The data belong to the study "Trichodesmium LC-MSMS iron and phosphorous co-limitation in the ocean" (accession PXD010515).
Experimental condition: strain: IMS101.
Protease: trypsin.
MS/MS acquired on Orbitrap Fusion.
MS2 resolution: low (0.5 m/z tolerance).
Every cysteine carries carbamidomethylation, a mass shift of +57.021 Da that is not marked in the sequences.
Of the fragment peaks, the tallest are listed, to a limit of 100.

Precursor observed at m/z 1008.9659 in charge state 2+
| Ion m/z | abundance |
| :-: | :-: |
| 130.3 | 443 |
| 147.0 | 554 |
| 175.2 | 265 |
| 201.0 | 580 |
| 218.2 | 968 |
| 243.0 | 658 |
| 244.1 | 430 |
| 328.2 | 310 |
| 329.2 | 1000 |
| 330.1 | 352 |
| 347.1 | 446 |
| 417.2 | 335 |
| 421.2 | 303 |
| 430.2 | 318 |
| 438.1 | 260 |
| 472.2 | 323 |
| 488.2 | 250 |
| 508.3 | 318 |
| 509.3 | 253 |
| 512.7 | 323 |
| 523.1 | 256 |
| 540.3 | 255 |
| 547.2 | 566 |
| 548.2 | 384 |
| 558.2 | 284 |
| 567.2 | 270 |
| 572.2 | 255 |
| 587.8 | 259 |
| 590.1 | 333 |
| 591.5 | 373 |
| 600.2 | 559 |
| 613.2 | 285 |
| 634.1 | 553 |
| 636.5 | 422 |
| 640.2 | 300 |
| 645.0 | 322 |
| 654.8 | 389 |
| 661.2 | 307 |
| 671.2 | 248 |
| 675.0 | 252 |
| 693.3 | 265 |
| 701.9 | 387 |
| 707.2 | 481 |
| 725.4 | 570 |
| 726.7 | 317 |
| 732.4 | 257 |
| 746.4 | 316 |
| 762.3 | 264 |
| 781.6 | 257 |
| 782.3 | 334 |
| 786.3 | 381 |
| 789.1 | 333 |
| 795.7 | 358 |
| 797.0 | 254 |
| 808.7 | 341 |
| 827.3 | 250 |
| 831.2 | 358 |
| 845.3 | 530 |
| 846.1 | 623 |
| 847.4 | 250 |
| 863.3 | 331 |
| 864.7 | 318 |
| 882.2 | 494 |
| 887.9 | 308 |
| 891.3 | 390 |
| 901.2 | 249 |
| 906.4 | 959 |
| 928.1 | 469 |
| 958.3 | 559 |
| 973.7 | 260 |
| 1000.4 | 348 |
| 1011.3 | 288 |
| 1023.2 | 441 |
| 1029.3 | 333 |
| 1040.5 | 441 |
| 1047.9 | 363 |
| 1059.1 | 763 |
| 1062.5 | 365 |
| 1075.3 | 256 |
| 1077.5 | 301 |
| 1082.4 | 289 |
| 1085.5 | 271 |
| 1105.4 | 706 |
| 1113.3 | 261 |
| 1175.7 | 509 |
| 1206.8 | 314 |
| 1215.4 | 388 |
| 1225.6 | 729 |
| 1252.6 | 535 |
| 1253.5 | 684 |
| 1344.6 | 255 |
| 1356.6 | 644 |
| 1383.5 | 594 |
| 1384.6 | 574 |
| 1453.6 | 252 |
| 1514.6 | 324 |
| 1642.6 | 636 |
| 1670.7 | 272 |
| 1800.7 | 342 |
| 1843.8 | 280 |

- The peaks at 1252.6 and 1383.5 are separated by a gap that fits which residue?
  The step is 130.9; methionine (M) has residue mass 131.0 and matches it.

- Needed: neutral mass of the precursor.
  The expression (m/z − 1.00728) × 2 evaluates to 2015.917 Da.

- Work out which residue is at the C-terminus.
  Lysine, written K.

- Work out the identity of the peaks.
  218.2 (y(2)), 1105.4 (b(9)), 243.0 (b(2)), 1383.5 (b(11)), 1384.6 (b(11) iso1), 547.2 (y(5)), 958.3 (b(8)), 147.0 (y(1)), 634.1 (y(6)), 1252.6 (b(10)), 347.1 (y(3)), 887.9 (y(15)^2), 558.2 (b(5)), 1670.7 (b(14)), 587.8 (y(10)^2), 540.3 (b(5)-H2O), 1453.6 (b(12)-NH3)

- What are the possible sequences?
  IEVDTERDFFMSAEEAK
Match confidence: 0.99
Next best: nothing close